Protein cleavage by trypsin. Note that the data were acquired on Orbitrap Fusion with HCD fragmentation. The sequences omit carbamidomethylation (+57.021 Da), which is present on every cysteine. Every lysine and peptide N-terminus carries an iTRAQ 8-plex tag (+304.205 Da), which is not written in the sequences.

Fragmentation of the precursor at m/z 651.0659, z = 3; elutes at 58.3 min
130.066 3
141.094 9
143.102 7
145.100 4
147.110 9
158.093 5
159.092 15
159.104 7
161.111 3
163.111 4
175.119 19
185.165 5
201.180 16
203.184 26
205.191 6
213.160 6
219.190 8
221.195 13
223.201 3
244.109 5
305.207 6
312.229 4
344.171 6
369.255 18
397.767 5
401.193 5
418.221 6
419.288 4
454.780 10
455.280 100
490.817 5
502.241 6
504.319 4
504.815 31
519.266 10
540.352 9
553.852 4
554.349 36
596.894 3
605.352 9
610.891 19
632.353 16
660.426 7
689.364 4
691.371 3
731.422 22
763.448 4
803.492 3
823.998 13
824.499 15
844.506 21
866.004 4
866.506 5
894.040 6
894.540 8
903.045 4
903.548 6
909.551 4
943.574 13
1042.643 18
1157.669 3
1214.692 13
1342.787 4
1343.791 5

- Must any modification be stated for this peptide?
  Modifications to report: none.

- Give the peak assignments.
  455.28 is b(3)(2+), 554.35 is b(5)(2+), 504.82 is b(4)(2+), 731.42 is y(6), 844.51 is y(7), 610.89 is b(6)(2+), 175.12 is y(1), 369.26 is b(1)(2+), 1042.64 is y(9), 632.35 is y(5), 159.09 is imm(W), 1214.69 is y(11), 943.57 is y(8), 519.27 is y(4), 660.43 is b(7)(2+), 344.17 is y(2)-NH3, 502.24 is y(4)-NH3, 418.22 is y(3), 213.16 is VI internal, 397.77 is b(2)(2+), 244.11 is GW internal, 158.09 is y(1)-NH3, 401.19 is y(3)-NH3, 185.17 is VI-CO internal, 312.23 is VVI internal, 909.55 is b(3), 1157.67 is y(10)

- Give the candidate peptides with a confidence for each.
  KGDVVIVLTGWR, probability 99%